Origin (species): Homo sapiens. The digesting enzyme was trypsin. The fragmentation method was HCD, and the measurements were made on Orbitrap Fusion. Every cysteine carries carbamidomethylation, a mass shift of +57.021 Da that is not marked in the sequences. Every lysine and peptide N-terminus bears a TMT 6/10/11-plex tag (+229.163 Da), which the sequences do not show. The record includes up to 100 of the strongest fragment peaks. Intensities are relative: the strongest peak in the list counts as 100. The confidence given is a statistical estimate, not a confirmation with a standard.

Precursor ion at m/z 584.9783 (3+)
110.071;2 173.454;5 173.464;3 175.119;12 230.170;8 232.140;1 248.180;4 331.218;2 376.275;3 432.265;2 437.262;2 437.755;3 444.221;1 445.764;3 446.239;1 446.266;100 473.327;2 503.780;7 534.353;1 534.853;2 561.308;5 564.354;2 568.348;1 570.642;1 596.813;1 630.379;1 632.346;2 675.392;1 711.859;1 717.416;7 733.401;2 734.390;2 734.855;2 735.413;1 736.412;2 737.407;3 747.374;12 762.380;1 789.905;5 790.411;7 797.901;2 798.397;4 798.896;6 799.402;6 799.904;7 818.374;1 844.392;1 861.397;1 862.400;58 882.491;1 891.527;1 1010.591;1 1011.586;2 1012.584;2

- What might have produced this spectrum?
  TTEADDPFKDR
Est. probability: 99%

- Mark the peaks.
  175.119 -> y1 +R; 891.527 -> y5; 446.266 -> y5²⁺; 503.780 -> y6²⁺ +D; 596.813 -> y8²⁺ +AD; 711.859 -> y10²⁺ +TE; 331.218 -> b1 +T; 432.265 -> b2 +T; 561.308 -> b3 +E; 632.346 -> b4 +A; 747.374 -> b5 +D; 862.400 -> b6 +D; 789.905 -> b10²⁺; 630.379 -> y3-NH3; 437.262 -> y5-H2O²⁺; 437.755 -> y5-NH3²⁺; 844.392 -> b6-H2O; 717.416 -> int DPFK; 230.170 -> tag ion; 790.411 -> b10²⁺ isotope

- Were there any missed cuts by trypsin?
  1, namely after K9.